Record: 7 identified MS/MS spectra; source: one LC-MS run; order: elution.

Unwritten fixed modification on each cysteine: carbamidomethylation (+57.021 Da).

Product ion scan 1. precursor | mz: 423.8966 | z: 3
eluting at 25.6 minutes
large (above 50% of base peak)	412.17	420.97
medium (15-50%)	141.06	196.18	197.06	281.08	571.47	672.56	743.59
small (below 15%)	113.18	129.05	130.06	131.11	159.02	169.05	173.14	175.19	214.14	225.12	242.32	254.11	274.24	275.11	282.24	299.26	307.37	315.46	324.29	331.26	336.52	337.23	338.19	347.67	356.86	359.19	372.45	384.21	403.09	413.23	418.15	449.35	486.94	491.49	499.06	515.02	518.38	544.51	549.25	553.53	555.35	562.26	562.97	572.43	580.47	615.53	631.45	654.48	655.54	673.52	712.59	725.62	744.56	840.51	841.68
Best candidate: QLGMPATGRPGGK (confident, 99%)
Modified residues: none; Formula: C53H92N18O16S; Calculated monoisotopic mass: 1268.6659 Da; Residues the ladder does not order: Q1-L2, T7-K13
Labelled peaks: 214.14 a_2, 225.12 y_7 3+ or b_2-NH3, 242.32 b_2, 299.26 b_3, 372.45 y_8 2+, 412.17 y_9-H2O 2+ or b_4-H2O, 418.15 p-H2O 3+, 420.97 y_9 2+, 515.02 y_11 2+, 553.53 b_12-H2O 2+, 571.47 y_6 or y_12 2+, 672.56 y_7, 673.52 y_7 iso1, 743.59 y_8, 744.56 y_8 iso1, 840.51 y_9, 841.68 y_9 iso1

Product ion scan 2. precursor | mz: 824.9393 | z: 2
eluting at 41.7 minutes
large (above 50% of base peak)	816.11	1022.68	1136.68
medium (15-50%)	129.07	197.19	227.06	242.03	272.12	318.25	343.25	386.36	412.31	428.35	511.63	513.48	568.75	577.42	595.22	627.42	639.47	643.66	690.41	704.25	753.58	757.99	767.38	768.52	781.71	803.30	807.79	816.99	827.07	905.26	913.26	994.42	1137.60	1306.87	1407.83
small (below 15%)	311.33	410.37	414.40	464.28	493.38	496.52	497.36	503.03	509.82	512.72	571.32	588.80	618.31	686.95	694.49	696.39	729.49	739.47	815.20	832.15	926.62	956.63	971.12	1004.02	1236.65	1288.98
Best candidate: IKTAVNPGEGAFYGPK (confident, 99%)
Modified residues: none; Formula: C76H117N19O22; Calculated monoisotopic mass: 1647.8621 Da; Protein match: Threonine--tRNA ligase (thrS, A0A2N9AS65); Organism: Methylorubrum extorquens; Residues the ladder does not order: P7-G8, G10-F12, Y13-K16
Labelled peaks: 129.07 y_1-H2O, 242.03 b_2, 343.25 b_3, 386.36 a_4, 414.40 b_4, 464.28 y_4, 496.52 b_5-NH3, 513.48 b_5, 627.42 b_6, 739.47 y_7, 768.52 y_15 2+, 781.71 b_8, 816.11 p-H2O 2+, 1022.68 y_10, 1136.68 y_11, 1137.60 y_11 iso1, 1306.87 y_13, 1407.83 y_14

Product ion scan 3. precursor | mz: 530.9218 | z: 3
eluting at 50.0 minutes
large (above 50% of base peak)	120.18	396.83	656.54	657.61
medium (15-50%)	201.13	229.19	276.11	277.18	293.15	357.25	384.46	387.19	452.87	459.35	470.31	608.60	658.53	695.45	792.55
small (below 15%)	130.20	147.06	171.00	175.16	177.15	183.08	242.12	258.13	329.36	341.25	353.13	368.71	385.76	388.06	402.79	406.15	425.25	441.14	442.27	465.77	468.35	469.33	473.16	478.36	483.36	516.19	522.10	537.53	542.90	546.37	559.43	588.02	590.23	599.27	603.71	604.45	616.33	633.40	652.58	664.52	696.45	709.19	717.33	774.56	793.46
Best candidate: VEQLEAEPSAMMQK (confident, 99%)
Modified residues: none; Formula: C66H111N17O24S2; Calculated monoisotopic mass: 1589.7429 Da; Protein match: Small ribosomal subunit protein bS6 (rpsF, A9W8G4); Organism: Methylorubrum extorquens; Residues the ladder does not order: V1-E2, A6-E7, S9-A10, M12-Q13
Labelled peaks: 147.06 y_1, 201.13 a_2, 229.19 b_2, 329.36 a_3, 357.25 b_3, 396.83 y_7 2+, 406.15 y_3, 470.31 b_4, 537.53 y_4, 599.27 b_5, 695.45 y_6, 696.45 y_6 iso1, 792.55 y_7, 793.46 y_7 iso1

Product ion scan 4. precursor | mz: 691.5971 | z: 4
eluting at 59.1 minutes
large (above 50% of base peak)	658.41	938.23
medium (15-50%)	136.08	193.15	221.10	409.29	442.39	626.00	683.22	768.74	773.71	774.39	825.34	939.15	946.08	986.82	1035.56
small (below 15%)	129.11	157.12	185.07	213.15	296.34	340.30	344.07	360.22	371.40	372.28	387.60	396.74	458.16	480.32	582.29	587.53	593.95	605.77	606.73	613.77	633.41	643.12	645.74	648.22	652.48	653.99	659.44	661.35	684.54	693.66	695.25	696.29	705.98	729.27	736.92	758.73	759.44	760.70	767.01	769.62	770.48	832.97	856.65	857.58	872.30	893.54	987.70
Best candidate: GYMNNDPPPELNDEASKKAVLGLYK (probable, 90%)
Modified residues: none; Formula: C122H191N31O40S; Calculated monoisotopic mass: 2762.3585 Da; Residues the ladder does not order: G1-Y2, M3-N4, N5-D6, P9-E10, N12-D13, E14-L21, G22-K25
Labelled peaks: 129.11 y_1-H2O, 136.08 Y immonium, 193.15 a_2, 221.10 b_2, 480.32 y_4, 626.00 y_17 3+, 653.99 y_12 2+, 658.41 y_18 3+, 695.25 b_6, 729.27 b_13 2+, 767.01 y_21 3+, 768.74 y_14 2+, 825.34 y_15 2+, 872.30 b_8-NH3, 938.23 y_17 2+, 986.82 y_18 2+, 1035.56 y_19 2+

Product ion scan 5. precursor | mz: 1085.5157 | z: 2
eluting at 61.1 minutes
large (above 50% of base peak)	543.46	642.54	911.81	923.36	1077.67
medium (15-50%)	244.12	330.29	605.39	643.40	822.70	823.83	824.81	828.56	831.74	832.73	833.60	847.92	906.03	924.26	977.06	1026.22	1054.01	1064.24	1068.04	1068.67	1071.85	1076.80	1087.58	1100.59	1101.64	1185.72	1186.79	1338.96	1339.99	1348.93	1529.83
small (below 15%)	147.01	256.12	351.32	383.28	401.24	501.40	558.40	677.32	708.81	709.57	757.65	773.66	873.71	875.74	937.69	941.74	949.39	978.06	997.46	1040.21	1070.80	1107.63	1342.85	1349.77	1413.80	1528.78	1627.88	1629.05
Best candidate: AFGNSGCKYDELADVPLSAR (probable, 90%)
Modified residues: only the fixed ones; Formula: C93H144N26O32S; Calculated monoisotopic mass: 2169.0161 Da; Residues the ladder does not order: A1-K8, P16-R20
Labelled peaks: 543.46 y_5, 642.54 y_6, 643.40 y_6 iso1, 677.32 b_7-NH3, 757.65 y_7, 828.56 y_8, 941.74 y_9, 1070.80 y_10, 1076.80 p-H2O 2+, 1100.59 b_10, 1101.64 b_10 iso1, 1185.72 y_11, 1186.79 y_11 iso1, 1348.93 y_12, 1349.77 y_12 iso1, 1413.80 b_13, 1528.78 b_14, 1627.88 b_15, 1629.05 b_15 iso1

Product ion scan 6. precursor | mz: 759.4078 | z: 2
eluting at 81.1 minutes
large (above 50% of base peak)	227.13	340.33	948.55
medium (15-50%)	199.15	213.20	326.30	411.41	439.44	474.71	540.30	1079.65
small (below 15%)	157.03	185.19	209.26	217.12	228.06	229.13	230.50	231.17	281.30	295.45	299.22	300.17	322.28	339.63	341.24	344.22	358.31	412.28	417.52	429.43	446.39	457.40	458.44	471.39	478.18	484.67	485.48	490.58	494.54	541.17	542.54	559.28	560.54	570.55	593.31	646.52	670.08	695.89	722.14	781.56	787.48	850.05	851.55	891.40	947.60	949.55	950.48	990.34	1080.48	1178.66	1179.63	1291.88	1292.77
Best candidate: LILVMPETMSVER (confident, 99%)
Modified residues: none; Formula: C66H116N16O20S2; Calculated monoisotopic mass: 1516.7993 Da; Residues the ladder does not order: E7-R13
Labelled peaks: 199.15 a_2, 209.26 b_2-H2O, 227.13 b_2, 322.28 b_3-H2O, 340.33 b_3, 411.41 a_4, 439.44 b_4, 474.71 y_8 2+, 540.30 y_9 2+, 542.54 a_5, 570.55 b_5, 646.52 y_11 2+, 851.55 y_7, 948.55 y_8, 949.55 y_8 iso1, 1079.65 y_9, 1080.48 y_9 iso1, 1178.66 y_10, 1179.63 y_10 iso1, 1291.88 y_11, 1292.77 y_11 iso1

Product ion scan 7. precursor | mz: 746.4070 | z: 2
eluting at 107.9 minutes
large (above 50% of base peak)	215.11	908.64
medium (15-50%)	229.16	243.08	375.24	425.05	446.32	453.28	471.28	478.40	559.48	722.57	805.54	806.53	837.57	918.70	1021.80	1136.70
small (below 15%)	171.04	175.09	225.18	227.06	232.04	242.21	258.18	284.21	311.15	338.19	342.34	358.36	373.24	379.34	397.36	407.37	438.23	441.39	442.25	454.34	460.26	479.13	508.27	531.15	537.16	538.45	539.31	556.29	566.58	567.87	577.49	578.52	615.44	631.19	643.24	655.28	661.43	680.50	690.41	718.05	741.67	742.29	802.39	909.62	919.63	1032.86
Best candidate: ELLDIADYIASLR (confident, 99%)
Modified residues: none; Formula: C67H110N16O22; Calculated monoisotopic mass: 1490.7981 Da; Protein match: Chemotaxis protein (BK022_06530, A0A1S1P9M2); Organism: Methylorubrum extorquens; Residues the ladder does not order: E1-L2, S11-L12
Labelled peaks: 175.09 y_1, 215.11 a_2, 225.18 b_2-H2O, 243.08 b_2, 338.19 b_3-H2O, 358.36 y_3-NH3, 375.24 y_3, 446.32 y_4, 453.28 b_4-H2O, 454.34 b_4-H2O iso1, 471.28 b_4, 556.29 a_5, 559.48 y_5, 655.28 b_6, 722.57 y_6, 837.57 y_7, 908.64 y_8, 909.62 y_8 iso1, 1021.80 y_9, 1136.70 y_10

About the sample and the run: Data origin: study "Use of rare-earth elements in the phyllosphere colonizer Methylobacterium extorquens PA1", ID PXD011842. Sample species: Methylorubrum extorquens PA1. Recorded for this sample: strain: PA1; material: bacterial cells. Proteins were digested with trypsin. Fragment spectra were generated by HCD and measured on Orbitrap Fusion. MS2 resolution: low (0.5 m/z tolerance).